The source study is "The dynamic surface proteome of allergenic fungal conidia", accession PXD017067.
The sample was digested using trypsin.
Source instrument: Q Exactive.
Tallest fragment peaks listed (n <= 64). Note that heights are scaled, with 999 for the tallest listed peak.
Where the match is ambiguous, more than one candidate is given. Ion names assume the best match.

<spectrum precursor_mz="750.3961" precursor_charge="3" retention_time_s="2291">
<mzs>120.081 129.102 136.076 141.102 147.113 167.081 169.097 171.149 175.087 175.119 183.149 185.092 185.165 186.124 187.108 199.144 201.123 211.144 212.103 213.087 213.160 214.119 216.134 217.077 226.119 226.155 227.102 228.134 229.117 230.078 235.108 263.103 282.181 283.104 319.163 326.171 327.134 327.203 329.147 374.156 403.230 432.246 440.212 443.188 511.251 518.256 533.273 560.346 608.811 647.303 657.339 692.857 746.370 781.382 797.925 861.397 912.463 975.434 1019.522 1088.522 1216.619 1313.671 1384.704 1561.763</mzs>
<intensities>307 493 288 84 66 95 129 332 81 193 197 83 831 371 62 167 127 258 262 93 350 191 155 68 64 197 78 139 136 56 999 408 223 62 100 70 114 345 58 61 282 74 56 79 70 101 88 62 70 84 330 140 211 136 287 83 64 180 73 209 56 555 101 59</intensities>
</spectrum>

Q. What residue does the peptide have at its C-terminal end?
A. That is arginine (R).

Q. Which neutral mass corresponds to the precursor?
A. From (m/z − 1.00728) × 3 we get 2248.166 Da.

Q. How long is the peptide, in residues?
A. Residue count: 20.

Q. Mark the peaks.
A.
y1 +R: 175.119
y3 +VE: 403.230
y4 +D: 518.256
y5 +E: 647.303
y6 +V: 746.370
y7 +D: 861.397
y8 +N: 975.434
y9 +L: 1088.522
y10 +K: 1216.619
y10(2+): 608.811
y11 +P: 1313.671
y11(2+): 657.339
y12 +A: 1384.704
y12(2+): 692.857
y14(2+) +PL: 797.925
y16(2+) +ND: 912.463
b2 +VI: 213.160
b3 +N: 327.203
a2: 185.165
internal PLA: 282.181
internal DPL: 326.171
internal VND: 329.147
internal NDPL: 440.212
internal NVND: 443.188

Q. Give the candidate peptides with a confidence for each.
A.
- VINVNDPLAPKLNDVEDVER (very strong)

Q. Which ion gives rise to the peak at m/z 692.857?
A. m/z 692.857: y12(2+), the last 12 residues (APKLNDVEDVER), charge 2+.